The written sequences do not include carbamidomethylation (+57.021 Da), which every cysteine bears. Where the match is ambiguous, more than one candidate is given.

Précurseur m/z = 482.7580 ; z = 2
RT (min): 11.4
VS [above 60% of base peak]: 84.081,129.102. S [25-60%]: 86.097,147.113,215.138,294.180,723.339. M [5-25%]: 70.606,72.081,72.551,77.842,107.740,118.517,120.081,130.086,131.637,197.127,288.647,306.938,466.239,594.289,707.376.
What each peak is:
imm(K-NH3): 84.081
imm(L/I): 86.097
imm(F): 120.081
y(1)-H2O: 129.102
y(1)-NH3: 130.086
y(1): 147.113
y(5)-H2O^2: 288.647
y(2): 294.180
y(5): 594.289
y(6): 707.376
Proposed sequence: KELGQDFK - 99%
Mods: none
Theoretical neutral mass: 963.5025 Da
Error: -1.1 ppm
Matched intensity: 64%
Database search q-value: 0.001
Protein match: Uncharacterized protein (ASPBRDRAFT_52813, A0A1L9UTF4)
Species: Aspergillus brasiliensis
Neutral mass: 963.501 Da

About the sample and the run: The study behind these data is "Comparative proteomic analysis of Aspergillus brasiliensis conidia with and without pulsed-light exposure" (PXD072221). Sample source (organism): Aspergillus brasiliensis CBS 101740. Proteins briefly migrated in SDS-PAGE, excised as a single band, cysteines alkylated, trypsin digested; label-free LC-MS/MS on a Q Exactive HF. Experimental condition: strain: CBS 101740; material: conidia; treatment: untreated control; dose: 0 J/cm2. Proteins were subjected to digestion with trypsin. Note that the instrument was Q Exactive HF.